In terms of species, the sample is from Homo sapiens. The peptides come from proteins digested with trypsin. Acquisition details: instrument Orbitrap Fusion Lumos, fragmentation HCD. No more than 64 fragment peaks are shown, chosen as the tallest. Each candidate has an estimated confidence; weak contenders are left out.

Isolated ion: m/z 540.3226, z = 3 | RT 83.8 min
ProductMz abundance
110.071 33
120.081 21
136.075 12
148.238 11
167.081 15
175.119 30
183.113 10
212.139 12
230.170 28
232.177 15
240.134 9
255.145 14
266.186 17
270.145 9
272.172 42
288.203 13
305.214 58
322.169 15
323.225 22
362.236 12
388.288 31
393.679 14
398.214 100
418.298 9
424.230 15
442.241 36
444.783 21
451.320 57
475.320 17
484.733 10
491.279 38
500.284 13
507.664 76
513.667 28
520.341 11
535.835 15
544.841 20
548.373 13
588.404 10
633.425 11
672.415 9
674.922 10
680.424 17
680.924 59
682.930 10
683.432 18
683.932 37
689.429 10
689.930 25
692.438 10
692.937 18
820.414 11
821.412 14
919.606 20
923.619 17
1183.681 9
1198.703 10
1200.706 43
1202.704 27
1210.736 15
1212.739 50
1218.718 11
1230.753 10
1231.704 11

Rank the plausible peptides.
(tmtpro)-GLLGSRLS(ph)K(tmtpro)
Assignment confidence: confident, 98%
Lower-ranked matches: none in contention

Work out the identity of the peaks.
y(1) (451.320), b(1) (362.236), b(2) (475.320), b(3) (588.404), b(6) 2+ (444.783), y(2)-H3PO4 (520.341), y(3)-H3PO4 (633.425), b(8)-H3PO4 2+ (535.835), p-H3PO4 3+ (507.664), whole tag (305.214)